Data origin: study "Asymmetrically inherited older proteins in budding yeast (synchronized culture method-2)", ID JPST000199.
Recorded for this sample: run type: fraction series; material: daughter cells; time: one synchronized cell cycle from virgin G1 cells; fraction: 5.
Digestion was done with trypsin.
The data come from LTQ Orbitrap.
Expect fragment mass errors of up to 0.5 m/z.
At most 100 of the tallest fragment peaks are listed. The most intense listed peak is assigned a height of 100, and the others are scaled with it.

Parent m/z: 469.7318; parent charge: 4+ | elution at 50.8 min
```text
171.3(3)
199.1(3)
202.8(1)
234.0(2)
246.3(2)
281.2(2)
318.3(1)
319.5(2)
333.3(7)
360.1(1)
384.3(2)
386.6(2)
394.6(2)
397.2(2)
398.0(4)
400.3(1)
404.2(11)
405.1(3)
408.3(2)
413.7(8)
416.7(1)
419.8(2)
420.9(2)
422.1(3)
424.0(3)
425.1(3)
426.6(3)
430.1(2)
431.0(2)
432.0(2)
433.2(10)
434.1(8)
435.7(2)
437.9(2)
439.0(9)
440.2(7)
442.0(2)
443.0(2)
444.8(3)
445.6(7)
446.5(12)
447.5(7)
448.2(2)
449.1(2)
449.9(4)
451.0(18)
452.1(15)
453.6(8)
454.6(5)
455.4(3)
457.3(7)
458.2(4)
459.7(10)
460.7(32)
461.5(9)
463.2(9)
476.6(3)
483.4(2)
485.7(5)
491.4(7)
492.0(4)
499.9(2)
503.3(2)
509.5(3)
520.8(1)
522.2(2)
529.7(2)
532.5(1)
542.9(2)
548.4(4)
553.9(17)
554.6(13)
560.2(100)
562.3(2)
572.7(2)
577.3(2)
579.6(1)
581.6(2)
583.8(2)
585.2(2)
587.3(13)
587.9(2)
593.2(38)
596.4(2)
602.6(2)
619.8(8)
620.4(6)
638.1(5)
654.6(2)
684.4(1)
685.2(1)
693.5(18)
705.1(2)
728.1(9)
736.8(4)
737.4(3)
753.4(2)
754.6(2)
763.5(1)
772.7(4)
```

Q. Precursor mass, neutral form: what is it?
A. 1874.898 Da. Working: subtract the proton mass 1.00728 from the m/z, then multiply by 4.

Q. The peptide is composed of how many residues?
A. A total of 17 residues.

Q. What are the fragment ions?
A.
m/z 333.3: y3
m/z 404.2: y4
m/z 491.4: y5
m/z 463.2: y9^2
m/z 560.2: y15^3
m/z 593.2: y16^3
m/z 199.1: b2
m/z 619.8: b11^2
m/z 693.5: b12^2
m/z 728.1: b13-H2O^2
m/z 171.3: a2
m/z 405.1: y4 isotope

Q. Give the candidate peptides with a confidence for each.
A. VVNHEEDKTADFSAVSK - almost certain, 99%

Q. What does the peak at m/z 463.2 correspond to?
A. m/z 463.2 is labelled y9^2, which refers to the last 9 residues (TADFSAVSK), charge 2+.

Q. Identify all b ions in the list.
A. b2, b11 and b12.

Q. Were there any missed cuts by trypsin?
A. The missed-cleavage count is 1, with no cut after K8.